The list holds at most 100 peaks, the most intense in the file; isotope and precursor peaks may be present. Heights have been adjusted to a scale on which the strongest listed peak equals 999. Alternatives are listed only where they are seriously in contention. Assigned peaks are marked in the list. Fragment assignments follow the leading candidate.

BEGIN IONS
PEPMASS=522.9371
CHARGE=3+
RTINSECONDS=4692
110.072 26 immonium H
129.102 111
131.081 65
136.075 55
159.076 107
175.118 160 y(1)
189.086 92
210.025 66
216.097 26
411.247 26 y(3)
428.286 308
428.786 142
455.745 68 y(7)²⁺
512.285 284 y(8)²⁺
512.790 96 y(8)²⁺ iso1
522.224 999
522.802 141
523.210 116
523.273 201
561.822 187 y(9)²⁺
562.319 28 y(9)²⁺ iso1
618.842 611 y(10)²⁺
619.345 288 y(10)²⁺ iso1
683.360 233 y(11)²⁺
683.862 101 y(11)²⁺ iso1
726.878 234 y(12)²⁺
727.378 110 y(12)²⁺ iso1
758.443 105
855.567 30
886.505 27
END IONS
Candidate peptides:
1) GGSENVLRDEVHVR - 0.99
Modified residues: none; Calculated mass: 1565.7910 Da; Mass error: -1.0 ppm; Intensity explained: 49%; Bonds covered: 8 of 13; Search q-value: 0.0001; Precursor neutral mass: 1565.789 Da; Order not fixed by the main ion series: R8-V11, H12-V13

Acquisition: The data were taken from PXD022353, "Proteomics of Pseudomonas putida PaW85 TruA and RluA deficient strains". Source species: Pseudomonas putida KT2440. Proteins were cut into peptides with trypsin. The experiment used LTQ Orbitrap XL as its mass spectrometer.